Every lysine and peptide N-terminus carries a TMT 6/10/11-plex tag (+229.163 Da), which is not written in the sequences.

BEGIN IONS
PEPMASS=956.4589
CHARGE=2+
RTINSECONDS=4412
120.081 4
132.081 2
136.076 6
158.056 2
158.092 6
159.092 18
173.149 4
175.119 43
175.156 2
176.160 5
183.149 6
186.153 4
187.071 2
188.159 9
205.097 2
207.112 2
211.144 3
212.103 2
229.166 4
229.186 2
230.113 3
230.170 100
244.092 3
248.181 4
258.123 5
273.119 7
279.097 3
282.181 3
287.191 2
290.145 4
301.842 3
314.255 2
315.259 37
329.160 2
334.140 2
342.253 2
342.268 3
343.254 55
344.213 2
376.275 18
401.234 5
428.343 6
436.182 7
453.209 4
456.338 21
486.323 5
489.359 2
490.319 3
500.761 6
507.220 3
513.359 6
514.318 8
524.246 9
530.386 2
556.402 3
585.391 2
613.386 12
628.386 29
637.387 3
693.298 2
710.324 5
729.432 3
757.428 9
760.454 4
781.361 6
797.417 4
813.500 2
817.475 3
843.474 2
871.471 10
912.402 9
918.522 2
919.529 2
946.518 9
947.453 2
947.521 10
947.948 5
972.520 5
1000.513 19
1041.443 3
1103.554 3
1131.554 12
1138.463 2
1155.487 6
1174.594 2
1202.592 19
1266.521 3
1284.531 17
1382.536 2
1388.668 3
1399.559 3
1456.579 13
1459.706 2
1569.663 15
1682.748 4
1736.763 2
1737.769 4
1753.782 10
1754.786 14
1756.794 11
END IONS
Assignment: LLGDENEMAWAYDR
Reliability: near certain, 99%
Modifications: only the fixed ones | Formula: C81[13C]4H127N20[15N]O27S | Monoisotopic mass: 1910.9036 Da | Error: -0.2 ppm | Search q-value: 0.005 | Neutral mass: 1910.903 Da | Order not fixed by the main ion series: none
Annotation: 175.119 (y(1)), 290.145 (y(2)), 453.209 (y(3)), 524.246 (y(4)), 710.324 (y(5)), 781.361 (y(6)), 912.402 (y(7)), 1041.443 (y(8)), 1155.487 (y(9)), 1284.531 (y(10)), 1399.559 (y(11)), 1456.579 (y(12)), 1569.663 (y(13)), 343.254 (b(1)), 456.338 (b(2)), 513.359 (b(3)), 628.386 (b(4)), 757.428 (b(5)), 871.471 (b(6)), 1000.513 (b(7)), 1131.554 (b(8)), 1202.592 (b(9)), 1388.668 (b(10)), 1459.706 (b(11)), 158.092 (y(1)-NH3), 273.119 (y(2)-NH3), 436.182 (y(3)-NH3), 507.220 (y(4)-NH3), 693.298 (y(5)-NH3), 1138.463 (y(9)-NH3), 1266.521 (y(10)-H2O), 1382.536 (y(11)-NH3), 315.259 (a(1)), 428.343 (a(2)), 729.432 (a(5)), 843.474 (a(6)), 972.520 (a(7)), 1103.554 (a(8)), 1174.594 (a(9)), 947.453 (parent-H2O++), 947.948 (parent-NH3++), 244.092 (int. EN), 258.123 (int. AW), 279.097 (int. YD), 329.160 (int. AWA), 136.076 (Imm-Y), 159.092 (Imm-W), 230.170 (tag ion)

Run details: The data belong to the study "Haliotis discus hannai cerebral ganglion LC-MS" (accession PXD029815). The sample originates from Haliotis discus hannai. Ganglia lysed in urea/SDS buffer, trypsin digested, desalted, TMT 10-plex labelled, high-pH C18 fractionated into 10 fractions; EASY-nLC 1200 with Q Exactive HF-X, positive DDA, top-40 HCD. Sample details: run type: fraction series; material: cerebral ganglion; time of day: 00:00 (group D) and 12:00 (group L) mixed in TMT set. Proteins were subjected to digestion with trypsin. Fragmentation | HCD.